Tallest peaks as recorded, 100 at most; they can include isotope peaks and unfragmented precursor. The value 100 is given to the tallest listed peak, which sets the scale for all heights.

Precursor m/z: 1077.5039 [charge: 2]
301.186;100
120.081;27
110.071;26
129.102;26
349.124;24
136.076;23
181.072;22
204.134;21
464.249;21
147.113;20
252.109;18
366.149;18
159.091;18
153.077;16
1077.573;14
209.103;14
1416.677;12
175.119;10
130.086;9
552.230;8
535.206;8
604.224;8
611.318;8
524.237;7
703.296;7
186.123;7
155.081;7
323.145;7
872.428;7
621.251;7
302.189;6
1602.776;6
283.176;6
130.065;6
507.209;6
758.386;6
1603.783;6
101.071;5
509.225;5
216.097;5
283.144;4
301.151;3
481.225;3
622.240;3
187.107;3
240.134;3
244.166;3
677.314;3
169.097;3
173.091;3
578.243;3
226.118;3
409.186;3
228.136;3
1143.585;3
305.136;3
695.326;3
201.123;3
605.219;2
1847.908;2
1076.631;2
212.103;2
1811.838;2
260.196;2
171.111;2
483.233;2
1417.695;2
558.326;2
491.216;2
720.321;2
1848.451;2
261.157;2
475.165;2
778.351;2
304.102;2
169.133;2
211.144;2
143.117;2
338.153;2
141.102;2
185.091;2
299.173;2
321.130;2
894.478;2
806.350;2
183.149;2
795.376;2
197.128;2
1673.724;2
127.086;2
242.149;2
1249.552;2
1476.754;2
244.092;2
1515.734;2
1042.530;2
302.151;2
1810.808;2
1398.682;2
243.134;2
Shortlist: {"(+43.01)-HANWSVGTDTGINFFYPGK": "90%"}
Precursor mass error: -1.6 ppm | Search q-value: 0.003 | Observed mass: 2152.993 Da
Fragment ions: 147.113 is y1 +K, 204.134 is y2 +G, 301.186 is y3 +P, 464.249 is y4 +Y, 611.318 is y5 +F, 758.386 is y6 +F, 872.428 is y7 +N, 1042.530 is y9 +GI, 1143.585 is y10 +T, 1416.677 is y13 +GTD, 1515.734 is y14 +V, 1602.776 is y15 +S, 181.072 is b1 +(+43.01)-H, 252.109 is b2 +A, 366.149 is b3 +N, 552.230 is b4 +W, 129.102 is y1-18, 130.086 is y1-17, 186.123 is y2-18, 187.107 is y2-17, 283.176 is y3-18, 349.124 is b3-17, 535.206 is b4-17, 621.251 is b5-18, 622.240 is b5-17, 720.321 is b6-18, 1673.724 is b15-17, 153.077 is a1, 338.153 is a3, 524.237 is a4, 127.086 is int PG-28, 143.117 is int GI-28, 155.081 is int PG, 171.111 is int GI, 228.136 is int IN, 409.186 is int NFF, 110.071 is imm(H), 120.081 is imm(F), 136.076 is imm(Y), 159.091 is imm(W), 302.189 is y3 M+1, 1603.783 is y15 M+1

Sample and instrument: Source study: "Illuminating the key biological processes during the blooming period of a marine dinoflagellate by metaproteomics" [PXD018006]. The sample material stems from Prorocentrum donghaiense. Recorded for this sample: material: cells (field phytoplankton); setting: coastal sea, dinoflagellate bloom area; extract: tryptic peptides, high-pH reversed-phase fraction. Digestion protease: trypsin. Recorded with HCD fragmentation (instrument: Q Exactive HF).